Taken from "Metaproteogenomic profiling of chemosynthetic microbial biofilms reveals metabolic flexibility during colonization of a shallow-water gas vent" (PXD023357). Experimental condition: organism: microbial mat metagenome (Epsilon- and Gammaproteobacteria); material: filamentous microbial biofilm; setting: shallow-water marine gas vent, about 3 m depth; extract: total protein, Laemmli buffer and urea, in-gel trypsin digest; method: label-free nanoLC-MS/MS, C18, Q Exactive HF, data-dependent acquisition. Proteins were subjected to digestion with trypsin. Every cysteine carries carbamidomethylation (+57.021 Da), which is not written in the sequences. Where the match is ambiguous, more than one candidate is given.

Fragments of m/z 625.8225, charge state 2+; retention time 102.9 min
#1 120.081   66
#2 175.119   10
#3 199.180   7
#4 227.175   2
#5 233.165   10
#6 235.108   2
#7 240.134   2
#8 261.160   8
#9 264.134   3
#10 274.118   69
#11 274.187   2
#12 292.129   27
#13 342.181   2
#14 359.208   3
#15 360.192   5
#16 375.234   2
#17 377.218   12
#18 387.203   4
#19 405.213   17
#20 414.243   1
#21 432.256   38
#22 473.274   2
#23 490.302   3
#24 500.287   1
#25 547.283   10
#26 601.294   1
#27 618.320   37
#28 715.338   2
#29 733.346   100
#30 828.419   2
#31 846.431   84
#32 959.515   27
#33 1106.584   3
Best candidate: GSFLIDADGTVR
Conf.: 99%
Theoretical neutral mass: 1249.6303 Da
Precursor mass error: +0.1 ppm
Explained intensity: 97%
Neutral mass: 1249.630 Da
Residues the ladder does not order: G1-S2
Fragment annotation: 175.12 y1 +R, 274.19 y2 +V, 375.23 y3 +T, 432.26 y4 +G, 547.28 y5 +D, 618.32 y6 +A, 733.35 y7 +D, 846.43 y8 +I, 959.52 y9 +L, 1106.58 y10 +F, 292.13 b3 +GSF, 405.21 b4 +L, 414.24 y4-H2O, 601.29 y6-NH3, 715.34 y7-H2O, 828.42 y8-H2O, 274.12 b3-H2O, 387.20 b4-H2O, 500.29 b5-H2O, 264.13 a3, 377.22 a4, 199.18 int(LI-CO), 227.18 int(LI), 233.17 int(FL-CO), 235.11 int(SF), 261.16 int(FL), 120.08 immonium F